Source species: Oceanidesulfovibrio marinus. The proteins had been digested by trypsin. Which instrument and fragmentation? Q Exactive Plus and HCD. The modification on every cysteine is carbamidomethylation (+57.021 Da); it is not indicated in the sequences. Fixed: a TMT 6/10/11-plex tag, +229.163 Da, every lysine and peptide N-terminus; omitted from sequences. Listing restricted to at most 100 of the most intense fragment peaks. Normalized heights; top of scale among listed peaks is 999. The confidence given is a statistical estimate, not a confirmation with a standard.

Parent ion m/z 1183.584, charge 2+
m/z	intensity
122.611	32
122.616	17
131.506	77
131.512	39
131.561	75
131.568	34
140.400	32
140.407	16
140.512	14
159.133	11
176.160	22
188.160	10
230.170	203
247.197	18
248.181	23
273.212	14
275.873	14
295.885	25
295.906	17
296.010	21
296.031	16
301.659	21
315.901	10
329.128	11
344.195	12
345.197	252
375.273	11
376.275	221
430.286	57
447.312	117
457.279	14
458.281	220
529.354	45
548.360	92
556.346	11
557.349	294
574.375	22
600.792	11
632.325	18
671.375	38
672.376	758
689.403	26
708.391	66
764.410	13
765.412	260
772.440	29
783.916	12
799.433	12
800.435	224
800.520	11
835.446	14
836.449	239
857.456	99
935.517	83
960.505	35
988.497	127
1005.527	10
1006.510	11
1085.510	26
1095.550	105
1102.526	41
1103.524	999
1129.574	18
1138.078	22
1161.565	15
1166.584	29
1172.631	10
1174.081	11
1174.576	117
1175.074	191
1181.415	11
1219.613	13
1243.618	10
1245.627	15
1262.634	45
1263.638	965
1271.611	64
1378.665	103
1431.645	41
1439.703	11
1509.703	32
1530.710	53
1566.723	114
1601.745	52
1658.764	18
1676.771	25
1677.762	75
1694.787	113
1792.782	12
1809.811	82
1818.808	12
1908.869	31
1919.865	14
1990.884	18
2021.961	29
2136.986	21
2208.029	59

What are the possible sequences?
DLVDQGMDPACVAGCTAK
Match confidence: very strong
Runners-up: none close

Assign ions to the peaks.
376.28 is y1 +K | 447.31 is y2 +A | 548.36 is y3 +T | 708.39 is y4 +C | 765.41 is y5 +G | 836.45 is y6 +A | 935.52 is y7 +V | 1095.55 is y8 +C | 1166.58 is y9 +A | 1263.64 is y10 +P | 632.33 is y10^2 | 1378.67 is y11 +D | 1509.70 is y12 +M | 1566.72 is y13 +G | 1694.79 is y14 +Q | 1809.81 is y15 +D | 1908.87 is y16 +V | 2021.96 is y17 +L | 345.20 is b1 +D | 458.28 is b2 +L | 557.35 is b3 +V | 672.38 is b4 +D | 800.44 is b5 +Q | 857.46 is b6 +G | 988.50 is b7 +M | 1103.52 is b8 +D | 1271.61 is b10 +PA | 1431.65 is b11 +C | 1530.71 is b12 +V | 1601.75 is b13 +A | 1658.76 is b14 +G | 1818.81 is b15 +C | 1990.88 is b17 +TA | 1245.63 is y10-H2O | 1676.77 is y14-H2O | 1677.76 is y14-NH3 | 1792.78 is y15-NH3 | 1085.51 is b8-H2O | 430.29 is a2 | 529.35 is a3 | 772.44 is a5 | 960.51 is a7 | 1243.62 is a10 | 1174.58 is p-H2O^2 | 1175.07 is p-NH3^2 | 329.13 is PAC internal | 230.17 is tag ion